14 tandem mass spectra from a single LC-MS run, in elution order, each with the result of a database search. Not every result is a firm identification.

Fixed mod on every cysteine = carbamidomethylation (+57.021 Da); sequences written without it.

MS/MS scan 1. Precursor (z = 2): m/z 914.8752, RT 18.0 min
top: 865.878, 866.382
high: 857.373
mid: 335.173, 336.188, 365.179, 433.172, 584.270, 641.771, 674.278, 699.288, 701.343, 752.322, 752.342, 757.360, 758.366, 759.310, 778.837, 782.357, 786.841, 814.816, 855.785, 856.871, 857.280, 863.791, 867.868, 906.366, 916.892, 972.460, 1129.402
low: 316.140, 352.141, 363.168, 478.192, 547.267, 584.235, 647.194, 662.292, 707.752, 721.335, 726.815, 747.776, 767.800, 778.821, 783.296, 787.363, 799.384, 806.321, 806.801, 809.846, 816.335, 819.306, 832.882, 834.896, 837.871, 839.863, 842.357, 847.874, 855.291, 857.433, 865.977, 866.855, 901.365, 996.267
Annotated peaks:
| m/z | ion |
|---|---|
| 335.173 | y3 +MGK |
| 757.360 | y8 |
| 972.460 | y10 +SQ |
| 752.342 | y15^2 |
| 857.280 | b8 |
| 1129.402 | b11 +SQG |
| 747.776 | b15^2 |
| 662.292 | y14-NH3^2 |
| 786.841 | y16-H3PO4^2 |
| 478.192 | b5-H3PO4 |
| 759.310 | b8-H3PO4 |
| 641.771 | b14-H3PO4^2 |
| 865.878 | precursor-H3PO4^2 |
| 906.366 | precursor-NH3^2 |
| 866.382 | precursor-H3PO4^2 M+1 |
Top hit: SAS[Phospho]YSSGHSQGPGPNMGK - 45%; S[Phospho]ASYSSGHSQGPGPNMGK - 20%; SASYS[Phospho]SGHSQGPGPNMGK - 15%; SASYSS[Phospho]GHSQGPGPNMGK - 10%
Localization is not certain.

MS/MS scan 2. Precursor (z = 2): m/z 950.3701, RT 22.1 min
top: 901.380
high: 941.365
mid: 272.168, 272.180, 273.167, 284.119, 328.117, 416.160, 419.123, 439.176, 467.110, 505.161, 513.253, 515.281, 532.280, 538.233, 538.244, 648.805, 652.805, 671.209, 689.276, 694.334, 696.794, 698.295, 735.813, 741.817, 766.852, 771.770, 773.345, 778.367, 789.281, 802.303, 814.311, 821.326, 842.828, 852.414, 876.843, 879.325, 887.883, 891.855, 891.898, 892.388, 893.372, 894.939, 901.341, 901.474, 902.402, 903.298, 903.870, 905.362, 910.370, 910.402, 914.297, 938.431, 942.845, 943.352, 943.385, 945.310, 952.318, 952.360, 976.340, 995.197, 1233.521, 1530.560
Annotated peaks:
| m/z | ion |
|---|---|
| 272.168 | y2 +PR |
| 439.176 | y3 +S[Phospho] |
| 538.244 | y4 +V |
| 694.334 | y5 +R |
| 821.326 | y14^2 |
| 419.123 | b3 +EEC |
| 648.805 | y12-H3PO4^2 |
| 689.276 | y12-NH3^2 |
| 876.843 | y15-H2O^2 |
| 945.310 | b8-H2O |
| 901.380 | precursor-H3PO4^2 |
| 941.365 | precursor-H2O^2 |
Top hit: EECSPNMDAGDRVS[Phospho]PR - 90%

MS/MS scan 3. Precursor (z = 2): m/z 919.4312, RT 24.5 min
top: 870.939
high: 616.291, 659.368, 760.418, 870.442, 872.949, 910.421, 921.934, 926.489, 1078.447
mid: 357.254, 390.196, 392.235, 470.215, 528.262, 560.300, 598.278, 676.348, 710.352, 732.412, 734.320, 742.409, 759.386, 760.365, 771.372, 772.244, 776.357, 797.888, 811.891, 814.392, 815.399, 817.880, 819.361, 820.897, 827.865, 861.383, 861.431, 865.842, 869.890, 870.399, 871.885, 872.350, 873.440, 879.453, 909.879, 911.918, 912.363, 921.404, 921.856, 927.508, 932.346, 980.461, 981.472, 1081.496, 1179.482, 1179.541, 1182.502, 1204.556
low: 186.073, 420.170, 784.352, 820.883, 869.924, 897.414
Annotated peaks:
| m/z | ion |
|---|---|
| 390.196 | y3 +NEK |
| 616.291 | y5 +PE |
| 814.392 | y7 +PT |
| 1078.447 | y9 +PS[Phospho] |
| 1179.482 | y10 +T |
| 560.300 | b6 |
| 659.368 | b7 +V |
| 760.418 | b8 +T |
| 598.278 | y5-H2O |
| 980.461 | y9-H3PO4 |
| 1081.496 | y10-H3PO4 |
| 742.409 | b8-H2O |
| 926.489 | b10-H3PO4 |
| 1204.556 | b12-H2O |
| 870.442 | precursor-H3PO4^2 |
| 910.421 | precursor-H2O^2 |
| 815.399 | y7 M+1 |
| 981.472 | y9-H3PO4 M+1 |
Top hit: KGSLSSVTPS[Phospho]PTPENEK - 90%

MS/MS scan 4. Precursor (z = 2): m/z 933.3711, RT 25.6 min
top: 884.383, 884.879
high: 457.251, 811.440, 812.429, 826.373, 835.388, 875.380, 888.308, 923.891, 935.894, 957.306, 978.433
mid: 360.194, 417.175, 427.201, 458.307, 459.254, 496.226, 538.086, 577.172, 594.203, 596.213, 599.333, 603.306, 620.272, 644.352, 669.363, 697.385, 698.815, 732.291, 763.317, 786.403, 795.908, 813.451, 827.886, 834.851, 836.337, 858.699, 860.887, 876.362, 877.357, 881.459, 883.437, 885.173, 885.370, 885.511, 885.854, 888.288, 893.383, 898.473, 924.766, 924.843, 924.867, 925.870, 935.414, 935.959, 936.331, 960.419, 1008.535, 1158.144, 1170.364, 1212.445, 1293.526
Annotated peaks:
| m/z | ion |
|---|---|
| 888.308 | y7 |
| 1170.364 | y9 +DS[Phospho] |
| 811.440 | b7 |
| 978.433 | b8 +S[Phospho] |
| 577.172 | y9-NH3^2 |
| 960.419 | b8-H2O |
| 884.383 | precursor-H3PO4^2 |
| 924.867 | precursor-NH3^2 |
| 884.879 | precursor-H3PO4^2 M+1 |
Top hit: ILQPMLDS[Phospho]SCSET[Phospho]PK - 20%; ILQPMLDSS[Phospho]CSET[Phospho]PK - 10%; ILQPMLDS[Phospho]SCS[Phospho]ETPK - 10%; ILQPMLDS[Phospho]S[Phospho]CSETPK - 5%
Localization is not certain.

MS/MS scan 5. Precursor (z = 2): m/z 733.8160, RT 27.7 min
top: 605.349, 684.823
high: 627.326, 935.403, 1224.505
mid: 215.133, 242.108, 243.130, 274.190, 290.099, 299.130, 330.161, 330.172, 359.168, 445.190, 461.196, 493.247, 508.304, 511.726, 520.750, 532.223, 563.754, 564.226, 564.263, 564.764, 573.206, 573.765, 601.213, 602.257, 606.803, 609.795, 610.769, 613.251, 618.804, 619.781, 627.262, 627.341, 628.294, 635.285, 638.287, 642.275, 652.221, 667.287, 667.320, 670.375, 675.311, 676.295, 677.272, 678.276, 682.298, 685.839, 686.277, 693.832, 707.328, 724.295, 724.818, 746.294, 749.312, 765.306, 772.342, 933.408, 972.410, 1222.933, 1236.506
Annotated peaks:
| m/z | ion |
|---|---|
| 274.190 | y2 +VR |
| 508.304 | y4 +PH |
| 605.349 | y5 +P |
| 772.342 | y6 +S[Phospho] |
| 935.403 | y7 +Y |
| 511.726 | y8^2 +S |
| 1224.505 | y10 +SD |
| 677.272 | y11^2 +E |
| 243.130 | b2 +LE |
| 330.161 | b3 +S |
| 445.190 | b4 +D |
| 532.223 | b5 +S |
| 628.294 | y11-H3PO4^2 |
| 684.823 | precursor-H3PO4^2 |
| 724.818 | precursor-H2O^2 |
| 290.099 | internal-SDS |
Top hit: LESDSYS[Phospho]PPHVR - 95%

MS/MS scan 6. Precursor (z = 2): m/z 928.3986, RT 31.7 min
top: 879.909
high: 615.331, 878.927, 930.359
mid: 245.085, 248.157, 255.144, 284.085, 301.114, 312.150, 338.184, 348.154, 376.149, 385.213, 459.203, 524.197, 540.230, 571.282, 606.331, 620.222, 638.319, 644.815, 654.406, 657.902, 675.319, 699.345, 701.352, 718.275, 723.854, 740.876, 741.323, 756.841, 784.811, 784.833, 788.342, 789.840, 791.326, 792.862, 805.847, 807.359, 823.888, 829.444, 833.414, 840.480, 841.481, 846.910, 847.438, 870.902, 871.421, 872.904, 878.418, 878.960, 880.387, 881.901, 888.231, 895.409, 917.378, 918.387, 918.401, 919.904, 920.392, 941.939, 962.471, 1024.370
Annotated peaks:
| m/z | ion |
|---|---|
| 248.157 | y2 +TK |
| 385.213 | y3 +H |
| 571.282 | y5 +DA |
| 833.414 | y7 +VY |
| 741.323 | y12-NH3^2 |
| 805.847 | y13-NH3^2 |
| 540.230 | b5-H3PO4 |
| 919.904 | precursor-NH3^2 |
Top hit: [Acetyl]-ADELS[Phospho]EKQVYDAHTK - 90%

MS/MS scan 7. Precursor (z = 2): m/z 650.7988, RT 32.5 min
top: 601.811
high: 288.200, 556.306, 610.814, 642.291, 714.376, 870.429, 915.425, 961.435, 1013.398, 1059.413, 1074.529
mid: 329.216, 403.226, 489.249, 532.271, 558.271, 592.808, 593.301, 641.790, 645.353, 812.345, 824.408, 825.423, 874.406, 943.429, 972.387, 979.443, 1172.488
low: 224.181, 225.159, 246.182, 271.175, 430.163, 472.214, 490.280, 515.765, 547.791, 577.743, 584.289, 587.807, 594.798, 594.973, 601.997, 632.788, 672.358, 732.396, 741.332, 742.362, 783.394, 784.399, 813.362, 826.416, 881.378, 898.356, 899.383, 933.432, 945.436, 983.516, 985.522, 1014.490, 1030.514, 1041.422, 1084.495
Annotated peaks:
| m/z | ion |
|---|---|
| 288.200 | y2 +LR |
| 403.226 | y3 +D |
| 532.271 | y4 +E |
| 645.353 | y5 +L |
| 812.345 | y6 +S[Phospho] |
| 972.387 | y7 +C |
| 1059.413 | y8 +S |
| 1172.488 | y9 +L |
| 329.216 | b3 +KLS |
| 489.249 | b4 +C |
| 1013.398 | b8 |
| 271.175 | y2-NH3 |
| 714.376 | y6-H3PO4 |
| 874.406 | y7-H3PO4 |
| 961.435 | y8-H3PO4 |
| 1041.422 | y8-H2O |
| 1074.529 | y9-H3PO4 |
| 577.743 | y9-H2O^2 |
| 225.159 | b2-NH3 |
| 472.214 | b4-NH3 |
| 558.271 | b5-H3PO4 |
| 915.425 | b8-H3PO4 |
| 601.811 | precursor-H3PO4^2 |
| 641.790 | precursor-H2O^2 |
| 642.291 | precursor-NH3^2 |
Top hit: KLSCS[Phospho]LEDLR - 99%

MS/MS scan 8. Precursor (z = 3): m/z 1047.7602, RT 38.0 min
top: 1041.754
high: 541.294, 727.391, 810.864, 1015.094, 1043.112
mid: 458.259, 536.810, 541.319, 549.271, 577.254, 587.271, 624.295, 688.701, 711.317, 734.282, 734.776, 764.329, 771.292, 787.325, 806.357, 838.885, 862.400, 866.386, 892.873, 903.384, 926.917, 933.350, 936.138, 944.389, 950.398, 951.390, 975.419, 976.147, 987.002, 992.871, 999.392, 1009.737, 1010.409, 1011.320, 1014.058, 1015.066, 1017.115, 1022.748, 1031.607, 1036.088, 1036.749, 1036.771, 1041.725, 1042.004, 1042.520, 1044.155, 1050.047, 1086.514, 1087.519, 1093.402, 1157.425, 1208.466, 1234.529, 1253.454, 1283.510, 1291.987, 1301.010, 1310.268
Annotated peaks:
| m/z | ion |
|---|---|
| 541.294 | y5 |
| 727.391 | y7 +SV |
| 1086.514 | y10 +EET |
| 577.254 | b5 |
| 787.325 | b13^2 |
| 992.871 | b16^2 +S[Phospho]ED |
| 1157.425 | b19^2 +AEE |
| 1301.010 | b22^2 +TSV |
| 1291.987 | b22-H2O^2 |
| 1015.094 | precursor-H3PO4^3 |
| 1041.754 | precursor-H2O^3 |
| 1087.519 | y10 M+1 |
Top hit: EYGNISYDLHHEDS[Phospho]EDAEETSVPEAPK - 55%; EYGNIS[Phospho]YDLHHEDSEDAEETSVPEAPK - 20%; EYGNISY[Phospho]DLHHEDSEDAEETSVPEAPK - 10%
Localization is not certain.

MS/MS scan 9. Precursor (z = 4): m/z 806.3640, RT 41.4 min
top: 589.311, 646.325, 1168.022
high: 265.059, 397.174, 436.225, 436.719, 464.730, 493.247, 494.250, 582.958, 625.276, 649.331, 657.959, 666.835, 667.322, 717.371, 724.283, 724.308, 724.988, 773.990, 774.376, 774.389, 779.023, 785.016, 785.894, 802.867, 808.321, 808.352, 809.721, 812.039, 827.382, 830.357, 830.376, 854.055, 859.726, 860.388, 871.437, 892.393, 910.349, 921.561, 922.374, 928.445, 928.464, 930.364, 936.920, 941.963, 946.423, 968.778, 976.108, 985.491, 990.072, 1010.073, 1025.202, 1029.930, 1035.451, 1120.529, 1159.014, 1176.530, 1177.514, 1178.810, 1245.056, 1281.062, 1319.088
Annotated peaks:
| m/z | ion |
|---|---|
| 589.311 | y5 |
| 646.325 | y6 +G |
| 717.371 | y7 +A |
| 774.389 | y8 +G |
| 871.437 | y9 +P |
| 436.225 | y9^2 |
| 928.464 | y10 +G |
| 464.730 | y10^2 |
| 985.491 | y11 +G |
| 493.247 | y11^2 |
| 1176.530 | b21^2 |
| 859.726 | b24^3 +PGA |
| 830.357 | b14-NH3^2 |
| 936.920 | b16-H2O^2 |
| 1168.022 | b21-NH3^2 |
| 1245.056 | b23-NH3^2 |
Top hit: EPPS[Phospho]PPPSEHLYHQTLPSYGGPGAGGPYPR - 25%; EPPSPPPSEHLYHQTLPSY[Phospho]GGPGAGGPYPR - 15%; EPPSPPPSEHLYHQTLPS[Phospho]YGGPGAGGPYPR - 5%; EPPSPPPSEHLYHQT[Phospho]LPSYGGPGAGGPYPR - 5%
Localization is not certain.

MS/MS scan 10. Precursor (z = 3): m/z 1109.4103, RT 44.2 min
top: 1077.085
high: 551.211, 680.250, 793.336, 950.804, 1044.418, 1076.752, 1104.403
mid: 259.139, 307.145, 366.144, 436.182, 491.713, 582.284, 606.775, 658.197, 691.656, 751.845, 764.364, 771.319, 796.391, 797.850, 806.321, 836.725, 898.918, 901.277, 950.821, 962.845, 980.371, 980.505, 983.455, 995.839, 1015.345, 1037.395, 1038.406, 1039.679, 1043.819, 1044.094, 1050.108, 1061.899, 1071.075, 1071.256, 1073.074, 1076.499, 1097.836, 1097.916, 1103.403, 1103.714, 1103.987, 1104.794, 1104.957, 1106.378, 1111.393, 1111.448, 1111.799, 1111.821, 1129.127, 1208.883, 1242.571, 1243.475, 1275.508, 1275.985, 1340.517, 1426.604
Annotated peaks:
| m/z | ion |
|---|---|
| 307.145 | y2 +CK |
| 436.182 | y3 +E |
| 551.211 | y4 +D |
| 680.250 | y5 +E |
| 793.336 | y6 +I |
| 1037.395 | y8 +DE |
| 901.277 | y14^2 |
| 950.804 | y15^2 +V |
| 1015.345 | y16^2 +E |
| 1043.819 | y17^2 +G |
| 796.391 | b7 |
| 1426.604 | b13 |
| 797.850 | b15-H3PO4^2 |
| 1076.752 | precursor-H3PO4^3 |
| 1103.403 | precursor-H2O^3 |
| 1103.714 | precursor-NH3^3 |
| 1077.085 | precursor-H3PO4^3 M+1 |
Top hit: LPYHLGDDAEEGEVS[Phospho]DEDS[Phospho]ADEIEDECK - 90%

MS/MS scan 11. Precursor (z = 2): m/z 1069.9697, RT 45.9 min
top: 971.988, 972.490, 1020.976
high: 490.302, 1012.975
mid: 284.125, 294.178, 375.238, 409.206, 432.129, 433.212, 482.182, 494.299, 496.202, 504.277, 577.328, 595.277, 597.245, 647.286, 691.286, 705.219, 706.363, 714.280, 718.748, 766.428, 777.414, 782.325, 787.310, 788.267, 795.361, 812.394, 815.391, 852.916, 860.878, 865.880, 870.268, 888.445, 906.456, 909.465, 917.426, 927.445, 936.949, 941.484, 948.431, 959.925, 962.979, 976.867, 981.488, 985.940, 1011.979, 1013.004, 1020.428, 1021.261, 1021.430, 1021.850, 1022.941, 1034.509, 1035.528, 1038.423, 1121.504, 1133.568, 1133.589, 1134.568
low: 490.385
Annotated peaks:
| m/z | ion |
|---|---|
| 294.178 | y2 +FK |
| 490.302 | y4 +PV |
| 577.328 | y5 +S |
| 706.363 | y6 +E |
| 777.414 | y7 +A |
| 906.456 | y8 +E |
| 1034.509 | y9 +Q |
| 1133.589 | y10 +V |
| 936.949 | y16^2 |
| 1020.428 | y17^2 +S[Phospho] |
| 375.238 | y3-H2O |
| 888.445 | y8-H2O |
| 284.125 | b3-H3PO4 |
| 1020.976 | precursor-H3PO4^2 |
Top hit: VS[Phospho]DESLS[Phospho]KVQEAESPVFK - 45%; VS[Phospho]DES[Phospho]LSKVQEAESPVFK - 30%; VSDES[Phospho]LS[Phospho]KVQEAESPVFK - 25%
Localization is not certain.

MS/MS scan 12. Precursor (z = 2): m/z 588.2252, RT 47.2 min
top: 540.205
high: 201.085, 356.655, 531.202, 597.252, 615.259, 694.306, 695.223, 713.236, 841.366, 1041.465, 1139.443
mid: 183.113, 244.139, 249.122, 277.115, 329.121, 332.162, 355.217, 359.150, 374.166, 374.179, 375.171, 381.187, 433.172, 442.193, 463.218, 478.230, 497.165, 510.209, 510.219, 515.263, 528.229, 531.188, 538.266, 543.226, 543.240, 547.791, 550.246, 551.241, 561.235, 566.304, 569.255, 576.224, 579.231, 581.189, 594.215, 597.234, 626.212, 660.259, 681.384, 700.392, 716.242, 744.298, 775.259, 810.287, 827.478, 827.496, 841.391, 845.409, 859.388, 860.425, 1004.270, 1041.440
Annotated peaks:
| m/z | ion |
|---|---|
| 463.218 | y4 |
| 550.246 | y5 +S |
| 497.165 | b4 |
| 626.212 | b5 +E |
| 713.236 | b6 +S |
| 810.287 | b7 +P |
| 201.085 | y2-H2O |
| 528.229 | b5-H3PO4 |
| 615.259 | b6-H3PO4 |
| 695.223 | b6-H2O |
| 859.388 | b8-H3PO4 |
| 579.231 | precursor-H2O^2 |
Top hit: SS[Phospho]LEESPFEA - 55%; S[Phospho]SLEESPFEA - 45%
Localization is not certain.

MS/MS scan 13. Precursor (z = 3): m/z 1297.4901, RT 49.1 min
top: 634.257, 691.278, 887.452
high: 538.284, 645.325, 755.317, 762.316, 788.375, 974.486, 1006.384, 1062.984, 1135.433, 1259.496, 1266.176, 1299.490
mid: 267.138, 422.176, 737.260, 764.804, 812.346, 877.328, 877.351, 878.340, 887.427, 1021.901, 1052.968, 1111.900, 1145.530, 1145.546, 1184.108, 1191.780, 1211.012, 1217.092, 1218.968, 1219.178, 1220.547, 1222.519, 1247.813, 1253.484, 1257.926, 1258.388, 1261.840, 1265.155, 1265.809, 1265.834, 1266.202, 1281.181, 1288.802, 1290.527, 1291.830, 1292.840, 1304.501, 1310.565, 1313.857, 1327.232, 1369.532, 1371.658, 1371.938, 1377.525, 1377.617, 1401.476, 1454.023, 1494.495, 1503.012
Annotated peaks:
| m/z | ion |
|---|---|
| 422.176 | y3 +CSR |
| 634.257 | y5 +PD |
| 691.278 | y6 +G |
| 762.316 | y7 +A |
| 877.351 | y8 +D |
| 1006.384 | y9 +E |
| 1135.433 | y10 +E |
| 1401.476 | y24^2 |
| 538.284 | b5 |
| 788.375 | b7 +SY |
| 887.452 | b8 +V |
| 974.486 | b9 +S |
| 1377.617 | b13 |
| 812.346 | y14-H3PO4^2 |
| 1291.830 | precursor-NH3^3 |
| 645.325 | internal-PPTSYV |
Top hit: IEPPTSYVSDGCADGEESDCLT[Phospho]EYEEDAGPDCSR - 55%; IEPPTSYVSDGCADGEES[Phospho]DCLTEYEEDAGPDCSR - 25%; IEPPTSYVSDGCADGEESDCLTEY[Phospho]EEDAGPDCSR - 5%
Localization is not certain.

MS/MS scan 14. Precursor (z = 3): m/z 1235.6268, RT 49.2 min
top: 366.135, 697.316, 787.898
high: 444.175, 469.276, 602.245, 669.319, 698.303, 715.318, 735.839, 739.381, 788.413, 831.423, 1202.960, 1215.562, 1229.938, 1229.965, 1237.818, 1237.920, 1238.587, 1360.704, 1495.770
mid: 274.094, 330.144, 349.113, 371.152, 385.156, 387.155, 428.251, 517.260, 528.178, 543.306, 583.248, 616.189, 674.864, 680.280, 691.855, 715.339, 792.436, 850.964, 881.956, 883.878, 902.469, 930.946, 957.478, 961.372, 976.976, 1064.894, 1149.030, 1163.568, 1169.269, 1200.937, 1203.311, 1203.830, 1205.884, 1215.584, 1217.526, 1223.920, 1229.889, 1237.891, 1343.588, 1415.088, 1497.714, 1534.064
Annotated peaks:
| m/z | ion |
|---|---|
| 469.276 | y4 |
| 739.381 | y13^2 |
| 787.898 | y14^2 +P |
| 831.423 | y15^2 +S |
| 1495.770 | y28^2 |
| 444.175 | b4 |
| 602.245 | b6 +AS |
| 715.318 | b7 +I |
| 697.316 | b7-H2O |
| 698.303 | b7-NH3 |
| 957.478 | b19-NH3^2 |
| 1202.960 | precursor-H3PO4^3 |
| 1229.965 | precursor-NH3^3 |
Top hit: AEQDASIPPGTHEALLQTALSPPPPPTRPVS[Phospho]PPQK - 55%

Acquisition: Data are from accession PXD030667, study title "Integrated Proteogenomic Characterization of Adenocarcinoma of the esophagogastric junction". Sample origin: Homo sapiens. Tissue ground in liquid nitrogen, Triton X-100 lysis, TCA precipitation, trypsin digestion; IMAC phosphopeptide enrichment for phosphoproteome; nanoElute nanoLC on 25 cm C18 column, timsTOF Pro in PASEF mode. The protease used was trypsin.